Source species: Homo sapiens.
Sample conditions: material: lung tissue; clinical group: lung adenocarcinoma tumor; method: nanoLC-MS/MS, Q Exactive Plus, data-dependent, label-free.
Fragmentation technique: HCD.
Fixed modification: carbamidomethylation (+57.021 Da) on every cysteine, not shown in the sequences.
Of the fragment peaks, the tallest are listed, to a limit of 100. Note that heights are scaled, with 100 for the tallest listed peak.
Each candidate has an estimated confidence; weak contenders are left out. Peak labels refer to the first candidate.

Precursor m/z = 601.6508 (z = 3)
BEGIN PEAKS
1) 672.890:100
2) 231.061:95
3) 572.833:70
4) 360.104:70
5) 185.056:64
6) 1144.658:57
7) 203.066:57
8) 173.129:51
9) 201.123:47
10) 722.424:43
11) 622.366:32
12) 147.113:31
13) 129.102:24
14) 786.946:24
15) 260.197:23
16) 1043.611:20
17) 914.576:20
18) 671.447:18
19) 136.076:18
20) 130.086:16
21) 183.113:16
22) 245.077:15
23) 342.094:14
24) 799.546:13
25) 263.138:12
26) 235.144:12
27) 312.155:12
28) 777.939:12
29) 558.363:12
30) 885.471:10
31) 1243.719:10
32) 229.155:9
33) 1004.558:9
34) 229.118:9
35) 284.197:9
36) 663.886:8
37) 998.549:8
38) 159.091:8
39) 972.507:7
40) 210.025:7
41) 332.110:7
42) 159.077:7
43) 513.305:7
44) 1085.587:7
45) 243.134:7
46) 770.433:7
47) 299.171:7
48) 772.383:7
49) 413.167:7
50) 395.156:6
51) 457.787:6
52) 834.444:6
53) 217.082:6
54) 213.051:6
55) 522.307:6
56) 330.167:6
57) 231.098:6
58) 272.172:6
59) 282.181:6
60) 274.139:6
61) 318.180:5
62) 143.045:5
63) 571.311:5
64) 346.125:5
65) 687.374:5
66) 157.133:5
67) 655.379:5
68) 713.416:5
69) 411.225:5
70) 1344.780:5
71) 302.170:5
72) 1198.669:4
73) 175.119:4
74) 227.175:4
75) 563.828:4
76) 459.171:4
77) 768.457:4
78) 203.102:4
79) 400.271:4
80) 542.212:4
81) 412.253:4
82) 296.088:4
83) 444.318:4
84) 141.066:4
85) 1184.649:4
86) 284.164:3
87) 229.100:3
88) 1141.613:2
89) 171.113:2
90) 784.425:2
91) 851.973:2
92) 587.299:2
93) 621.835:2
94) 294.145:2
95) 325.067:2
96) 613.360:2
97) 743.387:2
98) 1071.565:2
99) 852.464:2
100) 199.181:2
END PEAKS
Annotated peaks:
- y1, 147.113
- y2, 260.197
- y4, 444.318
- y5, 558.363
- y6, 671.447
- y7, 799.546
- y7^2, 400.271
- y8, 914.576
- y8^2, 457.787
- y9, 1043.611
- y9^2, 522.307
- y10, 1144.658
- y10^2, 572.833
- y11, 1243.719
- y11^2, 622.366
- y12, 1344.780
- y12^2, 672.890
- y13^2, 722.424
- y14^2, 786.946
- b2, 231.061
- b3, 360.104
- b4, 459.171
- b14^2, 772.383
- y1-H2O, 129.102
- y1-NH3, 130.086
- y9-H2O^2, 513.305
- y10-H2O^2, 563.828
- y11-H2O^2, 613.360
- y12-H2O^2, 663.886
- y13-H2O^2, 713.416
- y14-H2O^2, 777.939
- b2-H2O, 213.051
- b3-H2O, 342.094
- b5-H2O, 542.212
- a2, 203.066
- a3, 332.110
- VT-CO internal, 173.129
- VT-H2O internal, 183.113
- LI-CO internal, 199.181
- VT internal, 201.123
- TE-CO internal, 203.102
- DE-CO internal, 217.082
- LI internal, 227.175
- EV internal, 229.118
- TE internal, 231.098
- DE internal, 245.077
- INA internal, 299.171
- TVT internal, 302.170
- EVT-H2O internal, 312.155
- EVT internal, 330.167
- TED internal, 346.125
- INAL internal, 412.253
Peptide matches:
* DDEVTVTEDKINALIK: confident
PTMs: none
Elemental formula: C77H131N19O30
Error: -0.2 ppm
Share of listed intensity explained: 76%
Protein's organism: Homo sapiens
Observed mass: 1801.931 Da
Stretches of unproven order: A13-L14